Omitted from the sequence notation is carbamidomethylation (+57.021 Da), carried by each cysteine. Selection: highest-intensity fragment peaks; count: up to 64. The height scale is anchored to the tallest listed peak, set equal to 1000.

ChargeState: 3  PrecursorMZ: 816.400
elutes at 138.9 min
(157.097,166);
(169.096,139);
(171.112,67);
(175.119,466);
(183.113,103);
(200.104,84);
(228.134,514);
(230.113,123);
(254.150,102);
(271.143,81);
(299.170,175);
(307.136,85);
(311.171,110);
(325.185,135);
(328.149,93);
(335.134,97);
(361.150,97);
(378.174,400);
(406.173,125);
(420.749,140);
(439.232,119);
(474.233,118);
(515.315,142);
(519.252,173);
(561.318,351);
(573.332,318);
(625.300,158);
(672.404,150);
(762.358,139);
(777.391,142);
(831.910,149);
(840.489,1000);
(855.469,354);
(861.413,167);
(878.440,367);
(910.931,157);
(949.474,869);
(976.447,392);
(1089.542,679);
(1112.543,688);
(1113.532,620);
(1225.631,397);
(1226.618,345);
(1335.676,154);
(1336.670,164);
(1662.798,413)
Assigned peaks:
  175.12 y1 +R
  439.23 y3 +TY
  625.30 y5 +GE
  762.36 y6 +H
  861.41 y7 +V
  976.45 y8 +D
  1089.54 y9 +I
  1335.68 y11 +FV
  1662.80 y14 +PTE
  831.91 y14 2+
  910.93 y16 2+ +GT
  157.10 b2 +GV
  228.13 b3 +A
  299.17 b4 +A
  1112.54 b13
  200.10 internal AAG
  328.15 internal PTE
  1336.67 y11 isotope
Candidate: GVAAAGAEGTPTEFVIDVHGETYR
P(correct): 0.99
Next best: nothing close
Modifications: none
Molecular formula: C107H163N29O37
Calculated monoisotopic mass: 2446.1765 Da
Explained intensity: 41%
Backbone bonds with an ion: 13 of 23
From protein: Probable transcarboxylase subunit (PA5435, Q9HTD1)
Observed mass: 2446.178 Da
Order not shown by the fragments: G1-V2, A5-E8, G9-T10, P11-E13, F14-V15, G20-E21, T22-Y23

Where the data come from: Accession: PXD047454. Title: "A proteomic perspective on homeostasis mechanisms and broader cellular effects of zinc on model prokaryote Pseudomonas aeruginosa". Organism of origin: Pseudomonas aeruginosa PAO1. Experimental condition: material: cells; medium: M9 minimal medium; time: 16 h (mid-log phase). Proteins were cut into peptides with trypsin. Data acquired on Q Exactive.